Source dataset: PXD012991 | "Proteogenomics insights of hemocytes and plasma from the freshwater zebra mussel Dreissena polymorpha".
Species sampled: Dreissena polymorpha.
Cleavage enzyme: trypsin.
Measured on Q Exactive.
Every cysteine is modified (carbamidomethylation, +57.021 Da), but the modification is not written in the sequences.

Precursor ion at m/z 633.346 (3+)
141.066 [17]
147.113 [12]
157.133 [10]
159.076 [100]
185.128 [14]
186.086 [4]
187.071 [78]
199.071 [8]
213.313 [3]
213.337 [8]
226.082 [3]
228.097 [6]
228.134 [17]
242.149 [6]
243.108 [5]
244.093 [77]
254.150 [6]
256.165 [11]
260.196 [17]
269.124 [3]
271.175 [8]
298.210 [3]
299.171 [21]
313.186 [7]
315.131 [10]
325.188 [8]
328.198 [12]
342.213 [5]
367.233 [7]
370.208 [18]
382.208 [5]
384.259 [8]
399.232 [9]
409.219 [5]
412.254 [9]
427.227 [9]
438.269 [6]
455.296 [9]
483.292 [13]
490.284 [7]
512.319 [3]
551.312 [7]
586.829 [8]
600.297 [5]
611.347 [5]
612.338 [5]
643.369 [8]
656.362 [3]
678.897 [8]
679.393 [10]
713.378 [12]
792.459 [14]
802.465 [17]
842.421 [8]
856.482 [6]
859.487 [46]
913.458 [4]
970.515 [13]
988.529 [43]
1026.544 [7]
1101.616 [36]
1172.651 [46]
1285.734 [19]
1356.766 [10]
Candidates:
  DAGAGGLALAIEGPSKTEIK (prob. 99%)
Modified residues: none
Formula: C82H140N22O29
Explained intensity: 77%
Bonds covered: 13 of 19
Species: Dreissena polymorpha
Observed mass: 1897.016 Da
Order taken from the database: D1-A2, G5-L7, P14-K16, T17-E18
Fragment annotation: 147.113 = y1 | 260.196 = y2 | 490.284 = y4 | 802.465 = y7 | 859.487 = y8 | 988.529 = y9 | 1101.616 = y10 | 551.312 = y10 2+ | 1172.651 = y11 | 586.829 = y11 2+ | 1285.734 = y12 | 643.369 = y12 2+ | 1356.766 = y13 | 678.897 = y13 2+ | 792.459 = y16 2+ | 856.482 = y18 2+ | 187.071 = b2 | 244.093 = b3 | 315.131 = b4 | 970.515 = y9-H2O | 226.082 = b3-H2O | 159.076 = a2 | 157.133 = internal LA-CO | 185.128 = internal LA | 186.086 = internal GAG | 228.134 = internal GGL | 242.149 = internal GLA | 243.108 = internal GAGG | 256.165 = internal ALA | 298.210 = internal LAL | 299.171 = internal AGGL | 313.186 = internal PSK | 370.208 = internal GPSK | 656.362 = internal PSKTEI | 679.393 = y13 2+ 13C